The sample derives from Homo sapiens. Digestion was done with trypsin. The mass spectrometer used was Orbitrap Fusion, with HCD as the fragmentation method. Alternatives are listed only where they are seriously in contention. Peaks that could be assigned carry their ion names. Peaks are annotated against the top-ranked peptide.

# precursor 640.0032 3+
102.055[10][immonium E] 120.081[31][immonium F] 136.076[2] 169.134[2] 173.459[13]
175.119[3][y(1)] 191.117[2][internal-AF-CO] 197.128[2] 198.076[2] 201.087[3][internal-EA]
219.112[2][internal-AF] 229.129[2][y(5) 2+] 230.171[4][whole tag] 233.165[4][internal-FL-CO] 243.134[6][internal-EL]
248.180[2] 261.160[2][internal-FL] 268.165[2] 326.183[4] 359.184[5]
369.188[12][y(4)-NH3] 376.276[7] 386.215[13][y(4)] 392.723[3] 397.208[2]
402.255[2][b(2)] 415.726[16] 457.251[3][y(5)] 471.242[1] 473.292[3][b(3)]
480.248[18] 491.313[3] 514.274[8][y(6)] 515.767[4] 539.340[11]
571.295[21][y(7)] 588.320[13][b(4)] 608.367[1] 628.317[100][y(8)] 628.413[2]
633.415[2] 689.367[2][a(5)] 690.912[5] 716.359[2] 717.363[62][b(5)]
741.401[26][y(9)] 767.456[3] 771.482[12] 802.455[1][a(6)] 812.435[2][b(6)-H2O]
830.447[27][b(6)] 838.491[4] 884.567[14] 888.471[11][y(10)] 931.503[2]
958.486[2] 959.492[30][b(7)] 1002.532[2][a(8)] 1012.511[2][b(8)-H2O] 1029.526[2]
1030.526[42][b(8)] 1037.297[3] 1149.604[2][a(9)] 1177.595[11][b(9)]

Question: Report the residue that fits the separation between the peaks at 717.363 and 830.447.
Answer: A residue mass of 113.084, that of leucine or isoleucine (L/I), matches the observed gap of 113.084.

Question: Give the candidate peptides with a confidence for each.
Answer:
  (+229.16)-TAADELEAFLGGGAPGGR (prob. 0.99)

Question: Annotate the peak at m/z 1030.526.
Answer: m/z 1030.526, ion b(8), the first 8 residues (TAADELEA), charge 1+.

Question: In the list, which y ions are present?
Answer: y1, y4, y5, y6, y7, y8, y9 and y10.

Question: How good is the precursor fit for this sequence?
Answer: Calculation gives m/z 640.0004, hence an error of +4.3 ppm.

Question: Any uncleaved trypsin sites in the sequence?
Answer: No.